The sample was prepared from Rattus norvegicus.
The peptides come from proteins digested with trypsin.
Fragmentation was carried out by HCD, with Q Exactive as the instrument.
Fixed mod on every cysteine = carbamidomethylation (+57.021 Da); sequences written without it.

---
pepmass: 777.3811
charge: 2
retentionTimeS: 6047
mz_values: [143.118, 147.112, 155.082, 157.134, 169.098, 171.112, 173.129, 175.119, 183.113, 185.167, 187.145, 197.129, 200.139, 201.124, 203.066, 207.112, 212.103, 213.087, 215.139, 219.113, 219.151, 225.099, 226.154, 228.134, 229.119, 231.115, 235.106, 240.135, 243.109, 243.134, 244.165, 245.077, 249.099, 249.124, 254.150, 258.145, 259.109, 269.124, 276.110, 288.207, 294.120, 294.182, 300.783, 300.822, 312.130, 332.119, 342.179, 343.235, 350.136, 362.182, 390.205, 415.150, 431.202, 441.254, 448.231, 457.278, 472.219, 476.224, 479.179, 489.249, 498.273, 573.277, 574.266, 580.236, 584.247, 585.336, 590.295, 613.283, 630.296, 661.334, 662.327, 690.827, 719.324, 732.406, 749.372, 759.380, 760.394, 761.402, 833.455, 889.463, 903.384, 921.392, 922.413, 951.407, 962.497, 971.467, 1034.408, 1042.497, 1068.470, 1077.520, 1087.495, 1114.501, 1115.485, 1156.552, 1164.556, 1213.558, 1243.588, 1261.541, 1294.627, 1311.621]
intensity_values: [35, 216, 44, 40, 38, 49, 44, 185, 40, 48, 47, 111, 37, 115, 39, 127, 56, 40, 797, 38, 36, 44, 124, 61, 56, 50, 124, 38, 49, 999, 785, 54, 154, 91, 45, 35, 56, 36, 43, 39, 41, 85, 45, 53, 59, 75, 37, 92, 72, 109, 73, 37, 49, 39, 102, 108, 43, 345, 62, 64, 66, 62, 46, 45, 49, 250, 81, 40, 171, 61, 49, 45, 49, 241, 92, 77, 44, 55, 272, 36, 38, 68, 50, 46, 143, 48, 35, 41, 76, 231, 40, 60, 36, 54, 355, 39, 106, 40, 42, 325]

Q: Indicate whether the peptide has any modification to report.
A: Modifications to report: none.

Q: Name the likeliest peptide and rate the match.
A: LEFSDETFGANVPK, probability 99%

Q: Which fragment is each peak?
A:
mz,ion
147.112,y1
197.129,internal VP
203.066,internal SD
215.139,a2
226.154,y2-H2O
231.115,internal TF-H2O
243.109,internal GAN
243.134,b2
244.165,y2
245.077,internal DE
249.124,internal TF
342.179,internal GANV
343.235,y3
350.136,internal FSD
390.205,b3
457.278,y4
479.179,internal EFSD
574.266,y11-NH3²⁺
585.336,y6
732.406,y7
833.455,y8
951.407,b8-H2O
962.497,y9
1077.520,y10
1164.556,y11
1311.621,y12